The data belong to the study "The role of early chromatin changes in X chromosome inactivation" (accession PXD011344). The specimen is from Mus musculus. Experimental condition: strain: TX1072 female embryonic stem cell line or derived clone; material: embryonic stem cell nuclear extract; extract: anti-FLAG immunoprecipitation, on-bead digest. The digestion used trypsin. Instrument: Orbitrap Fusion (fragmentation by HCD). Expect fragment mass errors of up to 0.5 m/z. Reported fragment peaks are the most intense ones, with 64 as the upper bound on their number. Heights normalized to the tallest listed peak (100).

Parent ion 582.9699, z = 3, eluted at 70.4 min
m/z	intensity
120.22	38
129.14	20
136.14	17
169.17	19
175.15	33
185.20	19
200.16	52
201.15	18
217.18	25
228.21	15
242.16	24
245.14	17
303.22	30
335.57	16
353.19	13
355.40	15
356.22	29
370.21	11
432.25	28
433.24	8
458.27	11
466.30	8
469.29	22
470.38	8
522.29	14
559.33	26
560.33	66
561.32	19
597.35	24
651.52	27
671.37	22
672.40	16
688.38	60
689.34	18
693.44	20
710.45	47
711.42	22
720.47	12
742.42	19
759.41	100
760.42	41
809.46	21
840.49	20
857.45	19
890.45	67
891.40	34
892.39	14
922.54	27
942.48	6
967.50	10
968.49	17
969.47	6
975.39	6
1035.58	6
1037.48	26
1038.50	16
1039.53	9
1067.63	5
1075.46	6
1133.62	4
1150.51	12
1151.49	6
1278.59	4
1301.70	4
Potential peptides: {"NLQLQLFMAQQEQR": "99%"}
Mods: none; Mass error: -0.2 ppm; Cleavages seen: 12 of 13; From protein: NEDD4-binding protein 3 (N4bp3, Q8C7U1); Location: 311-324; Taxon: Mus musculus; Measured neutral mass: 1745.888 Da; Order taken from the database: N1-L2
Peak assignments: immonium F at 120.22; y(1)+ at 175.15; a(2)+ at 200.16; b(2)+ at 228.21; y(2)+ at 303.22; b(3)+ at 356.22; y(3)+ at 432.25; y(3)+ 13C at 433.24; b(4)+ at 469.29; b(4)+ 13C at 470.38; y(4)+ at 560.33; y(4)+ 13C at 561.32; b(5)+ at 597.35; y(5)-NH3+ at 671.37; y(5)+ at 688.38; y(5)+ 13C at 689.34; b(6)-NH3+ at 693.44; b(6)+ at 710.45; b(6)+ 13C at 711.42; y(6)-NH3+ at 742.42; y(6)+ at 759.41; b(7)-NH3+ at 840.49; b(7)+ at 857.45; y(7)+ at 890.45; y(7)+ 13C at 891.40; y(8)+ at 1037.48; y(8)+ 13C at 1038.50; y(9)-NH3+ at 1133.62; y(9)+ at 1150.51; y(9)+ 13C at 1151.49; y(10)+ at 1278.59